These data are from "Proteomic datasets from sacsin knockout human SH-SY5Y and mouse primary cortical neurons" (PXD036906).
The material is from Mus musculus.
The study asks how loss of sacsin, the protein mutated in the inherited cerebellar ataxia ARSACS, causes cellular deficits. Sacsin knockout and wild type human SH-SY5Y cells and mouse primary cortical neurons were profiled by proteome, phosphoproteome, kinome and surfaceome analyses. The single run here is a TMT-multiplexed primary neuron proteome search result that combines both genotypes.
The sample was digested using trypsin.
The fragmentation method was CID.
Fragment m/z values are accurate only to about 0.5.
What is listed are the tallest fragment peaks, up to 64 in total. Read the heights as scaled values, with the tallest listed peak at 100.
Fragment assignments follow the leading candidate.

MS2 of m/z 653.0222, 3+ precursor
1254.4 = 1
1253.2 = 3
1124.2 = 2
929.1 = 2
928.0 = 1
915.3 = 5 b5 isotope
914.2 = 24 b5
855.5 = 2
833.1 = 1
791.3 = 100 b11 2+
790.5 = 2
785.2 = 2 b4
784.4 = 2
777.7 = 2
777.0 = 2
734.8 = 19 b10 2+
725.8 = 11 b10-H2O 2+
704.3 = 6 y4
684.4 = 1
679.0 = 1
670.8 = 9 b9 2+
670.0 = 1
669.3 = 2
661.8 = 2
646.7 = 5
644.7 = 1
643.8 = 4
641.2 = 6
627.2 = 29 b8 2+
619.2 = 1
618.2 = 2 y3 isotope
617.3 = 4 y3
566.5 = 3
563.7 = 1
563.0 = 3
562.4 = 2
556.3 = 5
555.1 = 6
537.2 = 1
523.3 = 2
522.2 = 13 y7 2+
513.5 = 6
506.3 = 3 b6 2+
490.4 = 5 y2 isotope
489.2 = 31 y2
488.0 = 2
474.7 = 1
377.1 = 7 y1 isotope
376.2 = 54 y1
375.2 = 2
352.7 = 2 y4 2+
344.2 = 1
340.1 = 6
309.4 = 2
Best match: [+229.1629]-TFC[+57.0215]FEPLESQIK[+229.1629] [confident, 99%]
Modifications: a TMT 6/10/11-plex tag on the N-terminus, carbamidomethylation on C3 and a TMT 6/10/11-plex tag on K12
Elemental formula: C84[13C]8H143N17[15N]2O25S
Mass error: +0.8 ppm
Explained intensity: 79%
Backbone bonds with an ion: 7 of 11
Protein match: Ubiquitin-like modifier-activating enzyme 6 (Uba6, Q8C7R4)
Organism: Mus musculus
Measured neutral mass: 1956.045 Da